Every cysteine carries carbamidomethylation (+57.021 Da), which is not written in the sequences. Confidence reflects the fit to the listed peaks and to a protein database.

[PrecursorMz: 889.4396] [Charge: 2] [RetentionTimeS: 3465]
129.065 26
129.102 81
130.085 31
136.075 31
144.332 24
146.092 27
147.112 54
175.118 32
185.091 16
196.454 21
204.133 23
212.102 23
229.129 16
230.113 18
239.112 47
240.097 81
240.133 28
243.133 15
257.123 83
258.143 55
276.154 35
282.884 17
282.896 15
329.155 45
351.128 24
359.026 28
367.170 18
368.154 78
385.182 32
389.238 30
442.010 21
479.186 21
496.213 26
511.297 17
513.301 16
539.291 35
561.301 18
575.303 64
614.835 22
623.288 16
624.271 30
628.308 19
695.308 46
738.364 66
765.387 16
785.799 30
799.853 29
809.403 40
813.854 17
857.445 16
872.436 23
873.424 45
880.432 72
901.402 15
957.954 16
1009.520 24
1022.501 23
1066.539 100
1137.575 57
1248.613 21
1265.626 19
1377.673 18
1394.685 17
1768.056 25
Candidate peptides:
1. QQQTDMETNITVIEK - 0.90
Formula: C73H124N20O29S
Monoisotopic mass: 1776.8564 Da
From protein: Ig-like domain-containing protein (A0A671TL08)
Location: 182-196
Protein's organism: Sparus aurata
Observed mass: 1776.865 Da
Annotation: 257.123 b2 | 129.102 y1-H2O | 240.097 b2-NH3 | 368.154 b3-NH3 | 880.432 precursor-H2O++ | 258.143 y2-H2O | 147.112 y1 | 239.112 b2-H2O | 276.154 y2 | 385.182 b3 | 130.085 y1-NH3 | 389.238 y3 | 367.170 b3-H2O | 229.129 a2

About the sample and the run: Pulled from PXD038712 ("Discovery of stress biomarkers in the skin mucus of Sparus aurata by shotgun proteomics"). Sample: Sparus aurata. Experimental condition: material: skin mucus; treatment: hypoxia. Enzyme used for proteolysis: trypsin. Instrument | Q Exactive.